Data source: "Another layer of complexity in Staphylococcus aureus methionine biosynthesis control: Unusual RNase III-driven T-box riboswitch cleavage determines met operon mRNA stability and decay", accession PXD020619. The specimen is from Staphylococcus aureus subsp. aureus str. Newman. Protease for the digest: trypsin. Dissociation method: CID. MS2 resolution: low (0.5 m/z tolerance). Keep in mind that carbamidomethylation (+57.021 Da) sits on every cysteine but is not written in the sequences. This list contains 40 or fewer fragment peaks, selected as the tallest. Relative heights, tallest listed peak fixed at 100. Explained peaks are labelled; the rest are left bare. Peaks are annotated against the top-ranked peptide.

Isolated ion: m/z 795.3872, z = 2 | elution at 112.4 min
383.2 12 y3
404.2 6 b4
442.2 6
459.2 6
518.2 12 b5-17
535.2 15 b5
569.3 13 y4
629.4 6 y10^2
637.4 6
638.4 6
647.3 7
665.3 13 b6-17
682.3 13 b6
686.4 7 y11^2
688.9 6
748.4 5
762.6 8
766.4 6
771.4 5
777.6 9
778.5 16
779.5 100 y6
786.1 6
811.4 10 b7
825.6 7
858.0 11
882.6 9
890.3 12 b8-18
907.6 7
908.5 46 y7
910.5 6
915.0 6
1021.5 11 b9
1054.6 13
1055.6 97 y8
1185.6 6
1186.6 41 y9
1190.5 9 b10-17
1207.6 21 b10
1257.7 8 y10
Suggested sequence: FANAMFEPLWNNK[+8.0142] (99%)
Precursor error: +0.7 ppm; Matched intensity: 74%; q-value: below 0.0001; Protein: Glucose-6-phosphate 1-dehydrogenase (zwf, A0A0H3KGM7); Protein positions: 197-209; Species: Staphylococcus aureus; Precursor neutral mass: 1588.760 Da